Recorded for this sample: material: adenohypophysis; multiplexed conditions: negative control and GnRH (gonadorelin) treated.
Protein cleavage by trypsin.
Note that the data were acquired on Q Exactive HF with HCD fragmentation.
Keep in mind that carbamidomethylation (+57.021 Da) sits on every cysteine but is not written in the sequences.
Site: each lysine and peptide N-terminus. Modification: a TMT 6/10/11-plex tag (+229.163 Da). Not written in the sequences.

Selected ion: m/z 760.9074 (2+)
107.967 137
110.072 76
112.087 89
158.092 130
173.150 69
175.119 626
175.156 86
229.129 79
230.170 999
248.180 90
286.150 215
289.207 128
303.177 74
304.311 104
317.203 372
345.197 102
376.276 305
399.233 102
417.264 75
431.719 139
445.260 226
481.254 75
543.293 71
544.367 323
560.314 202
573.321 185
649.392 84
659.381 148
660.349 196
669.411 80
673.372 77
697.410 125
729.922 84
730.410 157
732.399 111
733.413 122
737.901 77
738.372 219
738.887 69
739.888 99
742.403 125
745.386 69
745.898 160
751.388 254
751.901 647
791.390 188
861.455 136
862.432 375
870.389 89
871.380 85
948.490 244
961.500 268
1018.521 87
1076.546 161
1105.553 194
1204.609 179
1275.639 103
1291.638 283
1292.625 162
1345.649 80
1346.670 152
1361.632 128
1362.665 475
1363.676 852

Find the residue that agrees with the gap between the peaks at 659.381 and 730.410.
They sit 71.029 apart, and that matches alanine (A) (residue mass 71.037).

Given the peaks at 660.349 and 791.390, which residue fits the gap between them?
The match is methionine (M): gap 131.041, residue mass 131.040.

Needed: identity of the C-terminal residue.
Arginine, i.e. R.

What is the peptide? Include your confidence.
- SQQSMAVGSLGAR, 99%

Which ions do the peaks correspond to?
175.119 y1
303.177 y3
560.314 y6
659.381 y7
730.410 y8
861.455 y9
948.490 y10
1076.546 y11
1204.609 y12
317.203 b1
445.260 b2
573.321 b3
660.349 b4
791.390 b5
862.432 b6
961.500 b7
1018.521 b8
1105.553 b9
1275.639 b11
1346.670 b12
158.092 y1-NH3
229.129 y2-NH3
286.150 y3-NH3
399.233 y4-NH3
543.293 y6-NH3
289.207 a1
417.264 a2
751.901 parent-H2O²⁺
112.087 R-NH3 immonium
230.170 tag ion

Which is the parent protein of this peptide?
Tyrosine-protein phosphatase non-receptor type 9 (Ptpn9, Q641Z2), residues 489 to 501.

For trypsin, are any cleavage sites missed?
None present.

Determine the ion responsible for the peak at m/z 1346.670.
The identity of the m/z 1346.670 peak is b12: the first 12 residues (SQQSMAVGSLGA), charge 1+.